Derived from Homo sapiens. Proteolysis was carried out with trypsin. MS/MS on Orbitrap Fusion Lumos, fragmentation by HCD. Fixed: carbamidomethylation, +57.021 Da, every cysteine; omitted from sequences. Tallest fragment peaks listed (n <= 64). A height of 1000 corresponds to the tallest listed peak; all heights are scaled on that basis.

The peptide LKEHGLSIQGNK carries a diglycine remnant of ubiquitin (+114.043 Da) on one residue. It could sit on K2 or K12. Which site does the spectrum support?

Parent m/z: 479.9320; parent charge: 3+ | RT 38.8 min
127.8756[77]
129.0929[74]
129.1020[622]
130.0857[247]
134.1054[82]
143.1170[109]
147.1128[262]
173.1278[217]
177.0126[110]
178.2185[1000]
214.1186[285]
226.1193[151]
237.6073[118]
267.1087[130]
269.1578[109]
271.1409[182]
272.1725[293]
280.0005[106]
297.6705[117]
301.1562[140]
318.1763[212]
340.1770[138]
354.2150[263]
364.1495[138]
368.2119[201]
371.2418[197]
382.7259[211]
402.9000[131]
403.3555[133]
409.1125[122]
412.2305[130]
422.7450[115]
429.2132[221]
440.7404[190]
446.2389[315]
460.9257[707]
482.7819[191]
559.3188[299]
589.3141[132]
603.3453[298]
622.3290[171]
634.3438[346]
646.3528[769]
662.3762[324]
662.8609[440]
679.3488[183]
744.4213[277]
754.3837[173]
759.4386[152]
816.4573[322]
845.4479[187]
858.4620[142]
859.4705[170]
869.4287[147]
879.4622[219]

Checked against y4 at 446.2389, y6 at 646.3528 and y8 at 816.4573: K2 fits, no fit for K12. The modification is placed on K2, which gives LK(gg)EHGLSIQGNK.

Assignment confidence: high
Identified fragments: 129.10 is y1-H2O, 130.09 is y1-NH3, 147.11 is y1, 301.16 is y3-NH3, 318.18 is y3, 340.18 is b5++, 429.21 is y4-NH3, 446.24 is y4, 559.32 is y5, 589.31 is b10++, 622.33 is b4, 646.35 is y6, 662.86 is y11++, 679.35 is b5, 759.44 is y7, 816.46 is y8, 879.46 is b7